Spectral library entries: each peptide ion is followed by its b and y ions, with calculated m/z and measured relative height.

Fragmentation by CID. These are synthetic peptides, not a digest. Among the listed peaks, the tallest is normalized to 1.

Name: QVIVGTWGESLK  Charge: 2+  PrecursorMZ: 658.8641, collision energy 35
(228.134 0.10) <b2>
(341.218 0.14) <b3>
(347.229 0.07) <y3>
(440.287 0.07) <b4>
(476.271 0.07) <y4>
(488.759 0.21) <y9^2+>
(533.293 0.21) <y5>
(545.301 0.24) <y10^2+>
(594.835 0.07) <y11^2+>
(598.356 0.07) <b6>
(719.372 0.24) <y6>
(820.420 0.14) <y7>
(841.457 0.07) <b8>
(877.441 1.00) <y8>
(976.510 0.45) <y9>
(1057.531 0.07) <b10>
(1089.594 0.38) <y10>
(1170.615 0.10) <b11>
(1188.662 0.07) <y11>

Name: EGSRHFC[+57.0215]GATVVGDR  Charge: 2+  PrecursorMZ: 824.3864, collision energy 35
(290.146 0.04) <y2>
(347.167 0.06) <y3>
(359.198 0.03) <y7^2+>
(387.709 0.02) <y8^2+>
(430.204 0.08) <b4>
(437.685 0.02) <b7^2+>
(446.236 0.03) <y4>
(466.196 0.01) <b8^2+>
(501.714 0.02) <b9^2+>
(545.304 0.04) <y5>
(552.238 0.05) <b10^2+>
(567.263 0.03) <b5>
(601.772 0.08) <b11^2+>
(609.788 0.04) <y11^2+>
(646.352 0.11) <y6>
(651.306 0.03) <b12^2+>
(679.817 0.09) <b13^2+>
(687.838 0.22) <y12^2+>
(714.332 0.05) <b6>
(717.389 0.21) <y7>
(731.354 0.05) <y13^2+>
(737.331 0.04) <b14^2+>
(759.865 1.00) <y14^2+>
(774.410 0.11) <y8>
(874.362 0.03) <b7>
(931.384 0.04) <b8>
(934.441 0.08) <y9>
(1002.421 0.07) <b9>
(1081.510 0.06) <y10>
(1103.469 0.02) <b10>
(1202.537 0.02) <b11>
(1218.568 0.14) <y11>
(1301.606 0.06) <b12>
(1358.627 0.03) <b13>
(1374.670 0.04) <y12>
(1473.654 0.31) <b14>
(1518.723 0.03) <y14>

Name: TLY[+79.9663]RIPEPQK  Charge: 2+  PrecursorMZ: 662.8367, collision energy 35
(215.139 0.01) <b2>
(275.171 0.01) <y2>
(372.224 0.48) <y3>
(458.169 0.01) <b3>
(501.267 0.02) <y4>
(555.771 0.16) <y8^2+>
(589.784 0.04) <b9^2+>
(598.320 0.30) <y5>
(612.313 0.04) <y9^2+>
(614.270 0.28) <b4>
(711.404 0.04) <y6>
(727.354 0.33) <b5>
(824.407 0.04) <b6>
(867.505 0.03) <y7>
(953.449 1.00) <b7>
(1050.502 0.02) <b8>
(1110.534 0.10) <y8>
(1178.561 0.12) <b9>

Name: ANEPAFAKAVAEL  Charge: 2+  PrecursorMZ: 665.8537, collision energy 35
(261.145 0.06) <y2>
(315.130 0.19) <b3>
(315.695 0.03) <y6^2+>
(332.182 0.12) <y3>
(412.183 0.01) <b4>
(424.747 0.02) <y8^2+>
(431.250 0.04) <y4>
(450.732 0.02) <b9^2+>
(483.220 0.08) <b5>
(500.267 0.03) <b10^2+>
(502.287 0.04) <y5>
(508.792 0.13) <y10^2+>
(535.785 0.14) <b11^2+>
(573.314 0.19) <y11^2+>
(600.306 1.00) <b12^2+>
(630.288 0.36) <b6>
(701.325 0.30) <b7>
(829.420 0.06) <b8>
(848.488 0.11) <y8>
(900.457 0.07) <b9>
(919.525 0.06) <y9>
(999.526 0.51) <b10>
(1016.578 0.69) <y10>
(1070.563 0.39) <b11>
(1145.620 0.05) <y11>
(1199.605 0.03) <b12>

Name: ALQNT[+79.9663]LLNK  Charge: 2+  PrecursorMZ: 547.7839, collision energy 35
(185.128 0.11) <b2>
(244.166 0.07) <y4^2+>
(261.156 0.32) <y2>
(313.187 0.08) <b3>
(374.240 0.26) <y3>
(427.230 0.05) <b4>
(455.723 1.00) <y7^2+>
(487.324 0.13) <y4>
(512.265 0.17) <y8^2+>
(668.338 0.08) <y5>
(721.328 0.05) <b6>
(782.381 0.36) <y6>
(834.412 0.13) <b7>
(910.439 0.07) <y7>
(948.455 0.07) <b8>

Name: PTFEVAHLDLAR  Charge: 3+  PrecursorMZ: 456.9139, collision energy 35
(175.119 0.02) <y1>
(199.108 0.10) <b2>
(246.156 0.02) <y2>
(294.179 0.01) <y5^2+>
(346.176 0.01) <b3>
(359.240 0.08) <y3>
(362.709 0.11) <y6^2+>
(391.695 0.12) <b7^2+>
(398.227 0.07) <y7^2+>
(447.761 0.25) <y8^2+>
(448.237 0.20) <b8^2+>
(474.267 0.12) <y4>
(475.219 0.05) <b4>
(505.751 0.04) <b9^2+>
(512.283 0.08) <y9^2+>
(562.293 0.04) <b10^2+>
(574.287 0.02) <b5>
(585.817 1.00) <y10^2+>
(587.351 0.29) <y5>
(636.341 0.63) <y11^2+>
(645.324 0.05) <b6>
(724.410 0.07) <y6>
(782.383 0.02) <b7>
(795.447 0.05) <y7>
(894.516 0.01) <y8>

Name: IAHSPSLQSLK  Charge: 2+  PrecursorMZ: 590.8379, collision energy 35
(322.187 0.15) <b3>
(347.229 0.03) <y3>
(409.219 0.16) <b4>
(430.248 0.01) <y8^2+>
(475.287 0.03) <y4>
(498.777 1.00) <y9^2+>
(534.296 0.14) <y10^2+>
(675.404 0.01) <y6>
(706.388 0.02) <b7>
(772.456 0.54) <y7>
(834.447 0.02) <b8>
(859.488 0.44) <y8>
(921.479 0.01) <b9>
(996.547 0.05) <y9>
(1034.563 0.04) <b10>

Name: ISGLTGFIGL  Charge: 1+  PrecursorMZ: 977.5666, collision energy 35
(371.229 0.02) <b4>
(449.276 0.02) <y4>
(472.277 0.04) <b5>
(506.297 0.05) <y5>
(529.298 0.04) <b6>
(607.345 0.13) <y6>
(676.366 0.77) <b7>
(720.429 0.02) <y7>
(777.451 0.19) <y8>
(789.451 1.00) <b8>
(846.472 0.58) <b9>
(864.483 0.03) <y9>

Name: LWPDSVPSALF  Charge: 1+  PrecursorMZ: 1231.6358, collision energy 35
(512.250 0.03) <b4>
(534.292 0.81) <y5>
(633.361 0.04) <y6>
(698.351 0.28) <b6>
(720.393 0.02) <y7>
(882.436 0.02) <b8>
(932.472 1.00) <y9>
(953.473 0.18) <b9>
(1066.557 0.33) <b10>
(1118.552 0.02) <y10>

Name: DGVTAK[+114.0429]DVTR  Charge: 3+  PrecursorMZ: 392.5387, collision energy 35
(173.056 0.04) <b2>
(175.119 0.03) <y1>
(245.635 0.02) <y4^2+>
(272.124 0.11) <b3>
(276.167 0.12) <y2>
(343.677 0.05) <b6^2+>
(366.704 0.16) <y5^2+>
(373.172 1.00) <b4>
(375.235 0.19) <y3>
(401.190 0.03) <b7^2+>
(402.222 0.12) <y6^2+>
(444.209 0.06) <b5>
(450.725 0.04) <b8^2+>
(452.746 0.70) <y7^2+>
(490.262 0.15) <y4>
(501.249 0.03) <b9^2+>
(502.280 0.12) <y8^2+>
(530.791 0.40) <y9^2+>

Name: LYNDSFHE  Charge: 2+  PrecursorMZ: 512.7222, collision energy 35
(277.155 0.27) <b2>
(285.119 0.05) <y2>
(391.198 0.04) <b3>
(432.188 0.04) <y3>
(439.196 0.03) <b7^2+>
(456.180 0.08) <y7^2+>
(506.225 0.03) <b4>
(519.220 0.05) <y4>
(593.257 0.01) <b5>
(634.247 0.14) <y5>
(748.290 1.00) <y6>
(877.384 0.01) <b7>
(911.353 0.09) <y7>